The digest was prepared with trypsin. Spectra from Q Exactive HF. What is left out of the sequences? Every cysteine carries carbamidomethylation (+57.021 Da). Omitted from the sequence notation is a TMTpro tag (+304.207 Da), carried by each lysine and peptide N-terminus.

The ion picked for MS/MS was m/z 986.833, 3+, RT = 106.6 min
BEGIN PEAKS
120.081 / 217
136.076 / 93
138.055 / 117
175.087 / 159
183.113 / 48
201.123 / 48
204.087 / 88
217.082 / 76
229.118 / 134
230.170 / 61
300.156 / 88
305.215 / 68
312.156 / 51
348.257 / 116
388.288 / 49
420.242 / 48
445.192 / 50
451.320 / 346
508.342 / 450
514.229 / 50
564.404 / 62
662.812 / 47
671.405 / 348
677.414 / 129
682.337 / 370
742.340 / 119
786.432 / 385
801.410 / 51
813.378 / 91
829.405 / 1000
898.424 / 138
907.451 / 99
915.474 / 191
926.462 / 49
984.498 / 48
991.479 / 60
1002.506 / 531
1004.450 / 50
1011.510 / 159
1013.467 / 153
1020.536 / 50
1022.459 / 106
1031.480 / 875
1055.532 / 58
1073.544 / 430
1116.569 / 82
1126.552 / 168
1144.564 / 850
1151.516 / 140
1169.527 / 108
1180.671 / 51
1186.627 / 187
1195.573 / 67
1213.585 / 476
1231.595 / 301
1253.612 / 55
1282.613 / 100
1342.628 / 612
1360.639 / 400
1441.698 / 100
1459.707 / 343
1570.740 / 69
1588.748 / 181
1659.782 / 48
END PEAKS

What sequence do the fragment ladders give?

The 3+ precursor ion, m/z 986.833, has neutral mass 2957.477 Da.

From a start of water plus a proton (19.018), the y ions read from the C-terminal end:
y1 451.320: +432.302 = K(+304.21)
y2 508.342: +57.022 = G
y3 671.405: +163.063 = Y
y4 786.432: +115.027 = D
y5 915.474: +129.042 = E
y6 1002.506: +87.032 = S
y7 1073.544: +71.038 = A
y8 1186.627: +113.083 = L/I
Delta mass, final y ion to intact peptide (MH+): 1771.86 = a stretch that the mass alone does not identify

b ladder from the N-terminus, baseline proton = 1.007:
b1 420.242: +419.235 = D with the terminal +304.21
b3 682.337: +262.095 = a gap (could be D + F, or M + M, in either order)
b4 829.405: +147.068 = F
b 1031.480: +202.075 = a gap (could be A + M, or D + S, in either order)
b 1144.564: +113.084 = L/I
b 1231.595: +87.031 = S
b 1360.639: +129.044 = E
b 1459.707: +99.068 = V
b 1588.748: +129.041 = E
b 1659.782: +71.034 = A

The complement of y 1186.627 lies 113.08 from b 1659.782: L/I

Sequence with mass gaps: D{262.095}F{202.075}LSEVEALLASEDYGK. Read L as L or I.

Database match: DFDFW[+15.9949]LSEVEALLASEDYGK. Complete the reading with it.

FD weighs 262.095, for the gap of 262.095.
W[+15.9949] weighs 202.074, for the gap of 202.075.
Its calculated mass is 2957.483 Da, and the precursor gives 2957.477.

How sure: fairly confident, 90%
Peak assignments: 829.405: b(4) | 1031.480: b(5) | 1144.564: b(6) | 1342.628: b(8)-H2O | 1002.506: y(6) | 1213.585: b(7)-H2O | 508.342: y(2) | 1073.544: y(7) | 1360.639: b(8) | 786.432: y(4) | 682.337: b(3) | 671.405: y(3) | 451.320: y(1) | 1459.707: b(9) | 1231.595: b(7) | 120.081: imm(F) | 915.474: y(5) | 1186.627: y(8) | 1588.748: b(10) | 1126.552: b(6)-H2O | 1013.467: b(5)-H2O | 229.118: internal EV | 1441.698: b(9)-H2O | 136.076: imm(Y) | 300.156: internal VEA | 1116.569: a(6) | 217.082: internal SE | 1570.740: b(10)-H2O | 305.215: intact tag | 1055.532: y(7)-H2O | 801.410: a(4) | 445.192: internal SEVE | 984.498: y(6)-H2O | 183.113: internal LS-H2O | 201.123: internal LS | 420.242: b(1) | 1659.782: b(11)